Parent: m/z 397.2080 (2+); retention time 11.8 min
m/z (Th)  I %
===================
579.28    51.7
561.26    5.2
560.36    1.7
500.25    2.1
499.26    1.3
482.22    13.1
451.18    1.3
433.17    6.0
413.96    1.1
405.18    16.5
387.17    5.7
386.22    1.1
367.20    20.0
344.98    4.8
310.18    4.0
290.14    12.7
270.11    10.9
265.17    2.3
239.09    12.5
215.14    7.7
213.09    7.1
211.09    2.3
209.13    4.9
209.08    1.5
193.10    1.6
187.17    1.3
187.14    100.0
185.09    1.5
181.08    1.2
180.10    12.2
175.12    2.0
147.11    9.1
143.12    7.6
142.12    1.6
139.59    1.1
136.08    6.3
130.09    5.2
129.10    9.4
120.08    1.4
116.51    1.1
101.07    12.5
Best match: TLPDGYK, 98%
Modifications: none
Explained intensity: 72%
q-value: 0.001
Taxon: Clostridioides difficile
Precursor neutral mass: 792.401 Da
Stretches of unproven order: T1-L2
Peak assignments: y1 +K (147.11) | y2 +Y (310.18) | y3 +G (367.20) | y4 +D (482.22) | y5 +P (579.28) | y5^2+ (290.14) | b2 +TL (215.14) | y1-18 (129.10) | y1-17 (130.09) | y5-18 (561.26) | a2 (187.14) | int(PD-28) (185.09) | int(PD) (213.09) | int(PDG) (270.11) | int(PDGY) (433.17) | imm Y (136.08)

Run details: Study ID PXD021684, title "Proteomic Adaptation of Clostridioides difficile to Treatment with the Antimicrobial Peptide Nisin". Organism of origin: Clostridioides difficile 630. Conditions of this sample: strain: 630Δerm; genotype: wild type; material: cells; medium: brain heart infusion; treatment: none (control, before nisin); time: 0 min; extract: membrane fraction; method: Q Exactive, top10 DDA. Cleavage enzyme: trypsin. The data were collected using HCD fragmentation.